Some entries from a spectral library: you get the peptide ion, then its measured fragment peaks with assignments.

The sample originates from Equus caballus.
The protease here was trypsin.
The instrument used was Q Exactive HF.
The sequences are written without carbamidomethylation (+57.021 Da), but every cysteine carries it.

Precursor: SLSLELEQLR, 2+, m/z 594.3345
1166.286:0.06
987.542:0.32 <y8>
937.816:0.06
894.514:0.08
881.248:0.06
823.476:0.11
787.431:0.26 <y6>
766.456:0.28
735.367:0.06
658.386:0.27 <y5>
650.512:0.06
556.320:0.25
545.304:0.09 <y4>
524.238:0.11
519.190:0.05
416.261:0.07 <y3>
380.406:0.05
367.735:0.08
356.071:0.11
355.070:0.08
303.564:0.21
303.542:0.08
294.145:0.08
288.155:0.07 <b3>
285.010:0.08
270.145:0.20 <b3-H2O>
229.119:0.08
226.119:0.09
214.944:0.05
201.123:0.35 <b2>
200.211:0.06
196.341:0.49
184.939:0.05
183.113:0.11 <b2-H2O>
175.119:0.21 <y1>
173.129:1.00 <a2>
155.082:0.23
136.076:0.07
Estimated confidence: 99%

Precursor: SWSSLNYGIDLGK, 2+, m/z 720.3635
1484.707:0.04
1355.190:0.06
1253.574:0.04
1166.606:0.18 <y11>
1079.576:0.08 <y10>
879.459:0.25 <y8>
790.397:0.04
765.415:0.24 <y7>
695.861:0.05
659.302:0.04
641.333:0.07
637.333:0.04
602.352:0.35 <y6>
570.296:0.05
563.242:0.05
545.331:0.05 <y5>
449.204:0.08 <int. YGID>
440.258:0.05
432.247:0.38 <y4>
430.172:0.05 <b4-H2O>
412.162:0.04
383.230:0.04
367.127:0.04
343.140:0.06 <b3-H2O>
342.112:0.04
317.219:0.26 <y3>
315.167:0.06 <int. SLN>
303.561:0.39
286.141:0.18 <int. GID>
278.113:0.05 <int. NY>
274.119:0.66 <b2>
270.145:0.07
246.124:1.00 <a2>
244.094:0.08
242.150:0.06
231.115:0.04
229.119:0.04 <int. ID>
229.098:0.05
228.135:0.07 <int. LN>
212.103:0.04
204.135:0.35 <y2>
201.124:0.08 <int. SL>
197.129:0.07
188.104:0.05
187.108:0.04 <y2-NH3>
187.087:0.76
186.124:0.06 <y2-H2O>
183.092:0.07
173.129:0.06 <int. SL-CO>
171.114:0.05 <int. GI>
171.077:0.08
170.060:0.06
169.134:0.06
160.076:0.05
159.092:0.46 <W immonium>
158.085:0.05
157.061:0.05
147.113:0.23 <y1>
143.118:0.28 <int. GI-CO>
136.076:0.19 <Y immonium>
133.043:0.07
132.081:0.68
130.087:0.07 <y1-NH3>
130.065:0.58
Estimated confidence: 99%

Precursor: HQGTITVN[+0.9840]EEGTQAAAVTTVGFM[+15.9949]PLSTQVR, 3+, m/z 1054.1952
2282.262:0.08
1893.902:0.06 <b19-NH3>
1609.738:0.17 <b16>
1538.698:0.07 <b15>
1467.687:0.06 <b14>
1452.746:0.09 <y13>
1389.739:0.22
1388.770:0.30
1351.709:0.07 <y12>
1345.404:0.04
1287.707:0.10 <y12-CH4SO>
1250.668:0.08 <y11>
1186.655:0.18 <y11-CH4SO>
1151.593:0.53 <y10>
1110.508:0.05 <b10>
1094.568:0.10 <y9>
1087.591:0.92 <y10-CH4SO>
1030.563:0.24 <y9-CH4SO>
982.475:0.07
981.454:0.06 <b9>
947.500:0.08 <y8>
925.498:0.04
883.497:0.18 <y8-CH4SO>
852.428:0.06 <b8>
800.464:1.00 <y7>
737.394:0.28 <b7>
725.392:0.18
719.385:0.07 <b7-H2O>
689.813:0.05 <b13-H2O++>
638.328:0.07 <b6>
590.326:0.17 <y5>
537.279:0.08 <b5>
503.294:0.09 <y4>
440.429:0.04
424.194:0.04 <b4>
402.246:0.09 <y3>
366.720:0.05
303.551:0.31
284.162:0.05
270.145:0.05
270.108:0.06
266.126:0.17 <b2>
242.150:0.06 <int. AAV>
214.086:0.04
185.092:0.09
175.120:0.26 <y1>
173.129:0.07
171.077:0.10
143.082:0.07 <int. AA>
Estimated confidence: 98%